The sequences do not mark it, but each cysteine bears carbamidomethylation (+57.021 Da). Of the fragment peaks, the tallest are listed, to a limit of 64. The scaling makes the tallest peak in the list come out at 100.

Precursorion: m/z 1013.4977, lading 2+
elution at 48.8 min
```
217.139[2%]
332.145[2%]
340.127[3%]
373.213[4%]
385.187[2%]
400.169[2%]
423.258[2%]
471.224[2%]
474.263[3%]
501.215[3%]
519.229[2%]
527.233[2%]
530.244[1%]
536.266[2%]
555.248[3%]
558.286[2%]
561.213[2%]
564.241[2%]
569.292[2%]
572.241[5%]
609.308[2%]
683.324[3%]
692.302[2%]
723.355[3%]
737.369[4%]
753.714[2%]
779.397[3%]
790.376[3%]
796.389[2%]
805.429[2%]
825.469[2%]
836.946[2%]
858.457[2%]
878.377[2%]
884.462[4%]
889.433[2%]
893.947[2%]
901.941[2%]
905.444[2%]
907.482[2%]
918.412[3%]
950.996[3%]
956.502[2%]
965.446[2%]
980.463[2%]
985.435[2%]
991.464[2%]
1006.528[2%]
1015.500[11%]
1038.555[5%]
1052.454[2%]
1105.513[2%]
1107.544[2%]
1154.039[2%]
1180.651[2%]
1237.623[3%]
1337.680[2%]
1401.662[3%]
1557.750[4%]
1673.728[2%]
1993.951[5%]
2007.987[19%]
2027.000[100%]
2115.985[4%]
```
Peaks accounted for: 423.258 (y3 +IYK); 1337.680 (y11); 519.229 (b6); 790.376 (b9 +AVT); 796.389 (y14-NH3 2+); 400.169 (b5-H2O); 501.215 (b6-H2O); 572.241 (b7-H2O)
Candidate: AGMTGTAVTEAGELWQIYK
Posterior probability: 0.60
Observed mass: 2024.981 Da

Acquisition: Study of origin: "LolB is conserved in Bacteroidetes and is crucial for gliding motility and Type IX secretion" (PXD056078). Sample source (organism): Flavobacterium johnsoniae. Peptides were generated by digestion with trypsin. Tandem mass spectra were obtained on timsTOF Pro.